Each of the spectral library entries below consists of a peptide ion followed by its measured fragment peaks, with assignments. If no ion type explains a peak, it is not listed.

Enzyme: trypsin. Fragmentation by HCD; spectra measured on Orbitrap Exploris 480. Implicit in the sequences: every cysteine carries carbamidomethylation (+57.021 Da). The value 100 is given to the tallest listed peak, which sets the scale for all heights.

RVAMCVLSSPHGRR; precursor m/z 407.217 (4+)
m/z 133.044 int 43 label imm C(cam), m/z 157.110 int 4 label y1-H2O, m/z 173.130 int 2 label int LS-CO, m/z 175.120 int 18 label y1, m/z 201.125 int 2 label int LS, m/z 232.113 int 7 label int CV-CO
m/z 235.121 int 3 label int PH, m/z 254.642 int 8 label y4-NH3^2, m/z 256.179 int 3 label b2, m/z 260.108 int 3 label int CV, m/z 263.156 int 3 label y4^2, m/z 299.221 int 7 label a3
m/z 303.168 int 12 label y5-NH3^2, m/z 309.648 int 2 label b5^2, m/z 311.682 int 18 label y5^2, m/z 327.216 int 30 label b3, m/z 346.194 int 2 label y6-H2O^2, m/z 346.686 int 3 label y6-NH3^2
m/z 355.198 int 14 label y6^2, m/z 371.219 int 3 label y3-NH3, m/z 388.244 int 4 label y3, m/z 389.708 int 6 label y7-H2O^2, m/z 398.714 int 68 label y7^2, m/z 430.262 int 15 label a4
m/z 446.252 int 7 label y8-H2O^2, m/z 446.747 int 8 label y8-NH3^2, m/z 455.257 int 100 label y8^2, m/z 458.257 int 48 label b4, m/z 495.787 int 3 label y9-H2O^2, m/z 496.282 int 3 label y9-NH3^2
m/z 504.791 int 37 label y9^2, m/z 508.276 int 4 label y4-NH3, m/z 525.306 int 2 label y4, m/z 576.297 int 3 label y10-NH3^2, m/z 584.807 int 16 label y10^2, m/z 590.294 int 15 label a5
m/z 605.330 int 8 label y5-NH3, m/z 618.289 int 37 label b5, m/z 689.363 int 16 label a6, m/z 692.362 int 4 label y6-NH3, m/z 717.358 int 13 label b6, m/z 779.397 int 7 label y7-NH3
m/z 796.426 int 3 label y7, m/z 892.479 int 2 label y8-NH3
Certainty: firm

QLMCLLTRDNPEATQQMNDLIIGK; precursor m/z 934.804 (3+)
m/z 129.103 int 24 label y1-H2O, m/z 130.087 int 11 label y1-NH3, m/z 133.044 int 18 label imm C(cam), m/z 147.114 int 21 label y1, m/z 186.125 int 14 label y2-H2O, m/z 204.136 int 100 label y2
m/z 214.156 int 87 label a2, m/z 224.141 int 20 label b2-H2O, m/z 227.104 int 16 label int PE, m/z 242.151 int 49 label b2, m/z 298.142 int 15 label int PEA, m/z 317.220 int 88 label y3
m/z 343.163 int 11 label int NDL, m/z 356.165 int 15 label b3-NH3, m/z 361.120 int 11 label int MND, m/z 373.193 int 28 label b3, m/z 430.305 int 27 label y4, m/z 474.204 int 9 label int MNDL
m/z 489.177 int 9 label int QMND, m/z 516.198 int 16 label b4-NH3, m/z 543.391 int 17 label y5, m/z 614.307 int 13 label b10-H2O^2, m/z 629.282 int 9 label b5-NH3, m/z 658.417 int 10 label y6
m/z 727.357 int 14 label b12-H2O^2, m/z 762.875 int 11 label b13-H2O^2, m/z 772.462 int 21 label y7, m/z 813.402 int 8 label b14-H2O^2, m/z 903.503 int 34 label y8, m/z 928.807 int 11 label prec-H2O^3
m/z 929.140 int 24 label prec-NH3^3, m/z 941.955 int 11 label b16-NH3^2, m/z 1014.538 int 16 label y9-NH3, m/z 1031.565 int 25 label y9, m/z 1079.060 int 9 label y19^2, m/z 1114.543 int 10 label b9-NH3
m/z 1121.514 int 20 label b19-H2O^2, m/z 1131.573 int 9 label b9, m/z 1142.599 int 11 label y10-NH3, m/z 1159.624 int 15 label y10, m/z 1178.056 int 10 label b20-H2O^2, m/z 1215.615 int 16 label y21^2
m/z 1228.590 int 50 label b10-NH3, m/z 1245.616 int 33 label b10, m/z 1260.671 int 20 label y11, m/z 1281.138 int 20 label y22^2, m/z 1331.708 int 16 label y12, m/z 1454.693 int 13 label b12-NH3
m/z 1471.714 int 13 label b12, m/z 1525.726 int 12 label b13-NH3, m/z 1542.748 int 10 label b13
Certainty: firm

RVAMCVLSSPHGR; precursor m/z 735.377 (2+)
m/z 157.109 int 6 label y1-H2O, m/z 175.120 int 11 label y1, m/z 183.114 int 2 label int LS-H2O, m/z 201.124 int 2 label int LS, m/z 207.125 int 2 label int PH-CO, m/z 232.142 int 3 label y2
m/z 235.121 int 2 label int PH, m/z 239.151 int 2 label b2-NH3, m/z 449.229 int 4 label y4-NH3, m/z 466.255 int 4 label y4, m/z 536.260 int 2 label y5-NH3, m/z 553.288 int 4 label y5
m/z 619.816 int 7 label b11^2, m/z 623.294 int 2 label y6-NH3, m/z 640.320 int 5 label y6, m/z 648.326 int 3 label b12^2, m/z 657.335 int 5 label y12^2, m/z 717.365 int 3 label b6
m/z 726.378 int 13 label prec-H2O^2, m/z 726.869 int 100 label prec-NH3^2, m/z 753.406 int 5 label y7, m/z 802.447 int 2 label a7, m/z 830.442 int 3 label b7, m/z 852.475 int 3 label y8
m/z 917.480 int 4 label b8, m/z 976.515 int 4 label a9, m/z 1004.510 int 10 label b9, m/z 1012.503 int 5 label y9, m/z 1143.550 int 4 label y10, m/z 1214.577 int 7 label y11
m/z 1295.641 int 9 label b12, m/z 1313.653 int 14 label y12
Certainty: firm